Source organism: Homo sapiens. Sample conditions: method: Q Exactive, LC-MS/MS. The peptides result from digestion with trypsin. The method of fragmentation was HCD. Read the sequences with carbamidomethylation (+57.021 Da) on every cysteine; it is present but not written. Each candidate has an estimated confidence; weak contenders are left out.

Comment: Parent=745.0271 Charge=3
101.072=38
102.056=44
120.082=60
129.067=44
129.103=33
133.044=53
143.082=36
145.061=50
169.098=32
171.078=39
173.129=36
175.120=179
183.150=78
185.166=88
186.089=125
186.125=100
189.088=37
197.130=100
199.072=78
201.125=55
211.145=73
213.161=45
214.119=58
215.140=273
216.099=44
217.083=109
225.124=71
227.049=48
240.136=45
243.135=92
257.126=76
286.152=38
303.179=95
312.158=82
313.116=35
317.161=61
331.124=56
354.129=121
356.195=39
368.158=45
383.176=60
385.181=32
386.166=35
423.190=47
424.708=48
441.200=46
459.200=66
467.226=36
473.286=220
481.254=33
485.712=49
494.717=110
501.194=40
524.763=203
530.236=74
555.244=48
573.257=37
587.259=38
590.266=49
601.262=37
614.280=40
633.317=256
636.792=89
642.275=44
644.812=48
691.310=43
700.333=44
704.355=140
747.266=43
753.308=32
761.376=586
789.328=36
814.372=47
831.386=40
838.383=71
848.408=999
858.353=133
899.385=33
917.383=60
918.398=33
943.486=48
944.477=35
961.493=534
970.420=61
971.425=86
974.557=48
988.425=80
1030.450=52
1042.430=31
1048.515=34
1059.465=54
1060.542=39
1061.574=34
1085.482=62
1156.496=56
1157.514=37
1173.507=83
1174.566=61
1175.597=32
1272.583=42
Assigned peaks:
101.072,imm(Q)
102.056,a(1)
129.067,GA internal
133.044,imm(C(cam))
143.082,AA internal
145.061,SG internal
173.129,LS-CO internal
175.120,y(1)
185.166,VL-CO internal
186.089,AN internal
186.125,NV-CO internal
189.088,SE-CO internal
199.072,SE-H2O internal
201.125,LS internal
213.161,VL internal
214.119,NV internal
215.140,a(2)
216.099,SGA internal
217.083,SE internal
225.124,b(2)-H2O
243.135,b(2)
257.126,AAN internal
286.152,y(2)-NH3
303.179,y(2)
312.158,b(3)-H2O
313.116,SEN-H2O internal
317.161,y(5)^2+
331.124,SEN internal
356.195,AANV internal
424.708,y(8)^2+
441.200,b(4)-H2O
473.286,y(4)
481.254,y(9)^2+
555.244,b(5)-H2O
573.257,b(5)
633.317,y(5)
642.275,b(6)-H2O
704.355,y(6)
761.376,y(7)
789.328,b(7)
831.386,y(8)-NH3
848.408,y(8)
899.385,b(8)-H2O
917.383,b(8)
943.486,y(9)-H2O
961.493,y(9)
970.420,b(9)-H2O
988.425,b(9)
1042.430,b(10)-NH3
1059.465,b(10)
1173.507,b(11)
1272.583,b(12)
Best candidate: ELSENSQ(deam)QAANVLSGACGLQR
Estimated probability: 85%
Alternatives: ELSENSQQ(deam)AANVLSGACGLQR (prob. 10%)
Too few site-determining ions to place the modification firmly.
Chemical formula: C89H149N29O36S | Theoretical neutral mass: 2232.0441 Da | Mass error: +6.9 ppm | Cleavages seen: 15 of 20 | Source protein: Acyl-coenzyme A synthetase ACSM2A, mitochondrial (ACSM2A, Q08AH3) | Location: 85-105 | Taxon: Homo sapiens | Observed mass: 2232.059 Da